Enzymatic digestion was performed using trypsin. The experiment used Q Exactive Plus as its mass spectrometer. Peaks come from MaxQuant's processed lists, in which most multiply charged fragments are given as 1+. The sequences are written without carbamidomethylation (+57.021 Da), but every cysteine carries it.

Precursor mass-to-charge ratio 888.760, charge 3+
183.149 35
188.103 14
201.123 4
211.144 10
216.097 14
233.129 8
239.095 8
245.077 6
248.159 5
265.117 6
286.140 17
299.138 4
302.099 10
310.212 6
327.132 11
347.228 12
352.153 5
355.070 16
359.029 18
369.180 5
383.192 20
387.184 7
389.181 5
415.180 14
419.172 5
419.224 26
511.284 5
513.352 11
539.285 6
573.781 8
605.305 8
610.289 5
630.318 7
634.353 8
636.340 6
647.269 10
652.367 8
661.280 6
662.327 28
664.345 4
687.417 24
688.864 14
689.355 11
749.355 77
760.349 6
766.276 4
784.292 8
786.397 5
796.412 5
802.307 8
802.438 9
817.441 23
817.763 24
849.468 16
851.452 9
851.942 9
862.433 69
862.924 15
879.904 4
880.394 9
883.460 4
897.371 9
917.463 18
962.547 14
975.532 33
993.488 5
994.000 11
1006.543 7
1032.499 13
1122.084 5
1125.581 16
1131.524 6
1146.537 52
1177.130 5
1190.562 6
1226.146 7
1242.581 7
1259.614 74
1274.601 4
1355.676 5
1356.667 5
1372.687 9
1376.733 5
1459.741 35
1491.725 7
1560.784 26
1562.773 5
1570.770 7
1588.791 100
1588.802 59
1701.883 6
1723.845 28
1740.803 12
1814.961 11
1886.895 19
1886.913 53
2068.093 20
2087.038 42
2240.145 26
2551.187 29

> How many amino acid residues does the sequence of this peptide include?
Residue count: 23.

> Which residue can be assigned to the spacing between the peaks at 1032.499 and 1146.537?
Subtraction gives 114.038, which matches the residue mass of asparagine (N) (114.043).

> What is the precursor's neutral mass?
From (m/z − 1.00728) × 3 we get 2663.258 Da.

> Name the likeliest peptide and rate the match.
IGDEYTVYYTSILNDDDSSPLRK 0.99

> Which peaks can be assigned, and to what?
1259.61 y11 | 862.43 y15^2+ | 1886.91 y16 | 1146.54 y10 | 2087.04 y18 | 1459.74 y13 | 2551.19 y22 | 1723.85 y15 | 1560.78 y14 | 687.42 y6 | 917.46 y8 | 286.14 b3 | 415.18 b4 | 1032.50 y9 | 513.35 y4 | 302.10 int. GDE | 802.44 y7 | 1372.69 y12 | 573.78 y10^2+ | 1242.58 y11-NH3 | 630.32 y11^2+ | 661.28 b6-H2O | 760.35 b7-H2O | 1356.67 y12-NH3 iso1 | 1355.68 y12-NH3 | 352.15 int. YTS | 993.49 y17^2+

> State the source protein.
Uncharacterized protein (SAMN05444388_10424, A0A1M5M2F8), residues 42 to 64; the same sequence is also encoded elsewhere (other genes: 1).